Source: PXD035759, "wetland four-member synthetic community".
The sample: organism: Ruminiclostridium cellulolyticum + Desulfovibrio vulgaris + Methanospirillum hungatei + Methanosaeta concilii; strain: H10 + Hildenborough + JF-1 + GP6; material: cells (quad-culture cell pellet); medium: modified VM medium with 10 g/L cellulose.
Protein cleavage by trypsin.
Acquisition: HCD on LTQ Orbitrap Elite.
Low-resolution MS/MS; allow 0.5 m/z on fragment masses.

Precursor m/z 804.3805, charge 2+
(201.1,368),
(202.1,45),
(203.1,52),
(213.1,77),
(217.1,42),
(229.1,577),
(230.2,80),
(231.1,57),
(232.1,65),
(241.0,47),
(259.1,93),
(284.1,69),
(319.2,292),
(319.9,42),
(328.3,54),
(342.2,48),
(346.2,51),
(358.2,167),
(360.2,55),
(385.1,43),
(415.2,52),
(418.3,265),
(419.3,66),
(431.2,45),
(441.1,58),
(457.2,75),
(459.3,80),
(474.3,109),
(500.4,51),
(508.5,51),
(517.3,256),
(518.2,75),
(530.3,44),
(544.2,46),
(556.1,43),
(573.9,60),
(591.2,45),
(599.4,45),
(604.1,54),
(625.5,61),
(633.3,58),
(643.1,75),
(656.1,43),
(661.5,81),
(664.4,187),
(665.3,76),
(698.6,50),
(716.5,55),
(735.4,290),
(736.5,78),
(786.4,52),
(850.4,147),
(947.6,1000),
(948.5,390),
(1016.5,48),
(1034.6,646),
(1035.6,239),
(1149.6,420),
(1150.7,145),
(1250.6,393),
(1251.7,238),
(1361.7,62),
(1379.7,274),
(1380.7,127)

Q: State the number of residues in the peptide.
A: Peptide length = 15 residues.

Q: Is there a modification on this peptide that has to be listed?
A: Modifications to report: none.

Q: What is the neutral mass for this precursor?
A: 1606.746 Da. Working: subtract the proton mass 1.00728 from the m/z, then multiply by 2.

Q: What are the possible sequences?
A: {"VEETDSPDAFVVSGR": "very strong"}

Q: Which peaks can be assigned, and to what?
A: y9 (947.6), y10 (1034.6), b2 (229.1), y11 (1149.6), y12 (1250.6), y9 isotope (948.5), a2 (201.1), y3 (319.2), y7 (735.4), y13 (1379.7), y4 (418.3), y5 (517.3), y10 isotope (1035.6), y12 isotope (1251.7), y6 (664.4), b3 (358.2), y8 (850.4), y11 isotope (1150.7), y13 isotope (1380.7), y9 2+ (474.3), b6 (661.5), b4 (459.3), y7 isotope (736.5), y6 isotope (665.3), y5 isotope (518.2), y4 isotope (419.3), y2 (232.1), y13-H2O (1361.7), a6 (633.3), y5-NH3 (500.4), y10-H2O (1016.5), a4 (431.2)

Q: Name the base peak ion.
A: m/z 947.6 is labelled y9, which refers to the last 9 residues (PDAFVVSGR), charge 1+.

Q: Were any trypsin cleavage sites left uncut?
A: No site was missed.

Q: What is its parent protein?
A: Large ribosomal subunit assembly factor BipA (bipA, B8I1Z9, Ruminiclostridium cellulolyticum), residues 349 to 363.

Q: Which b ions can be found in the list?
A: b2, b3, b4 and b6.